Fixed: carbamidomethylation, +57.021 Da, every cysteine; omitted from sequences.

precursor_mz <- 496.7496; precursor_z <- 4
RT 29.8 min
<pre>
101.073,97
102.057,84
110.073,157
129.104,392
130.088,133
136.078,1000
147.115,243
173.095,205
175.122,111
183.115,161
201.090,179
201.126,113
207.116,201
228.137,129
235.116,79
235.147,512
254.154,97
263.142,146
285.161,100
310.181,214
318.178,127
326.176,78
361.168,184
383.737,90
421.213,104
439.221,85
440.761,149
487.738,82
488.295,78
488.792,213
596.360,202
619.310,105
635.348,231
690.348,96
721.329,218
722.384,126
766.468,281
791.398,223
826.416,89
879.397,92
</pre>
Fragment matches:
| m/z | ion |
|---|---|
| 136.078 | Imm-Y |
| 235.147 | a2 |
| 129.104 | y1-H2O |
| 147.115 | y1 |
| 635.348 | y5 |
| 310.181 | y2 |
| 110.073 | Imm-H |
| 263.142 | b2 |
| 130.088 | y1-NH3 |
| 318.178 | y5(2+) |
| 722.384 | y6 |
| 421.213 | y3-H2O |
| 101.073 | Imm-Q |
| 439.221 | y3 |
| 102.057 | Imm-E |
| 487.738 | b9-H2O(2+) |
| 326.176 | int(PVE) |
Putative IDs:
* VYAGTEHPHAAQSPVEYK (90%)
Modifications: none; Formula: C89H130N24O28; Calculated monoisotopic mass: 1982.9486 Da; Explained intensity: 53%; Bonds covered: 6 of 17; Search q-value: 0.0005; Organism: Brochothrix thermosphacta; Neutral mass: 1982.969 Da; Order not shown by the fragments: V1-Y2, A3-Q12, P14-V15

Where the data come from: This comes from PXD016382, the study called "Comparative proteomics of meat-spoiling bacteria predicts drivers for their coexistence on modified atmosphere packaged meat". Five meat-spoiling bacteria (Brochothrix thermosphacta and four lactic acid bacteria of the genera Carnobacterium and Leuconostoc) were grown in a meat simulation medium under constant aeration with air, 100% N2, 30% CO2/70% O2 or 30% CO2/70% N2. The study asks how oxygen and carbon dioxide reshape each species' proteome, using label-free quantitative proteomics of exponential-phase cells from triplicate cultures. Sample conditions: material: bacterial cells; medium: meat simulation medium; time: exponential growth phase. Digestion protease: trypsin. Fragmentation by HCD; spectra measured on Q Exactive HF-X.